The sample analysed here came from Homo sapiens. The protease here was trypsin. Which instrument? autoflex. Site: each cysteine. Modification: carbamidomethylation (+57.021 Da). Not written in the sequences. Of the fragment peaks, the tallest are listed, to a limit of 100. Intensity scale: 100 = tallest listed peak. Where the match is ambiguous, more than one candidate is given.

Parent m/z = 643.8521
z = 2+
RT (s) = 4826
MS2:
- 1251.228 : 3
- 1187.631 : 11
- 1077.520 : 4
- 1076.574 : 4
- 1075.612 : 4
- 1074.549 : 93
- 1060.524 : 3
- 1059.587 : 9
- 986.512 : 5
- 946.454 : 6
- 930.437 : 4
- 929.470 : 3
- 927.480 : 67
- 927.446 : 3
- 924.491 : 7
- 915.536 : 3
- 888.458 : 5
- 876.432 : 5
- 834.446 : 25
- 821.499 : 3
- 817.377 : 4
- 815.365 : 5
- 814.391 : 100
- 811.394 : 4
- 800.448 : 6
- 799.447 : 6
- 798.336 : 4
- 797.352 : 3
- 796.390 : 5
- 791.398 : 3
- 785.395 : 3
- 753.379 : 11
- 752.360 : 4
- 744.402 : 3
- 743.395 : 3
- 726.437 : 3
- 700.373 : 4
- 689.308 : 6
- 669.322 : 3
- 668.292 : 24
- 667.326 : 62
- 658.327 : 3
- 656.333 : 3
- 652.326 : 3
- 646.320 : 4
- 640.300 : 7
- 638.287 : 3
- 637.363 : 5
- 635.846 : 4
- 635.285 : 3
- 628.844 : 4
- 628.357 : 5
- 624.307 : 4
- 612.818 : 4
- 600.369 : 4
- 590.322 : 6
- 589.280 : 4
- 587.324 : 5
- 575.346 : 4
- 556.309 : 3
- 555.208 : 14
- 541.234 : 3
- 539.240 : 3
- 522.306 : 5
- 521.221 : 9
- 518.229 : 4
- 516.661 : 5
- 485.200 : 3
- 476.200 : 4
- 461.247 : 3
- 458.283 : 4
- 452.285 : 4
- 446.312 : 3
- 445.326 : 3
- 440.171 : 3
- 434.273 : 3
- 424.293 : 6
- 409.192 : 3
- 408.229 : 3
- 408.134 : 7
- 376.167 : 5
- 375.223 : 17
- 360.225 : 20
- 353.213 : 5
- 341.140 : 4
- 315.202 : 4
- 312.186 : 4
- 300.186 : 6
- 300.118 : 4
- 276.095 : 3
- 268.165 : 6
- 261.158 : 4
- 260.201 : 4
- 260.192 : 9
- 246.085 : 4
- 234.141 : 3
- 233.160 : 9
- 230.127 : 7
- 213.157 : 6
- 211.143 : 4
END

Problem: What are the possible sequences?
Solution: VLFLFYEDLK 99%

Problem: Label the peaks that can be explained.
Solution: y3 at 375.223; y5 at 667.326; y6 at 814.391; y7 at 927.480; y8 at 1074.549; y9 at 1187.631; b2 at 213.157; b3 at 360.225; y6-H2O at 796.390; internal LF at 261.158; internal FLF at 408.229; internal YEDL at 521.221; internal FYED at 555.208

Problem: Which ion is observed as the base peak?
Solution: m/z 814.391 is assigned as y6, that is, the last 6 residues (FYEDLK), charge 1+.

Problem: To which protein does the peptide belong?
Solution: Sulfotransferase 1E1 (SULT1E1, P49888), residues 187 to 196.

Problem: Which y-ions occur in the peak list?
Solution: y3, y5, y6, y7, y8 and y9.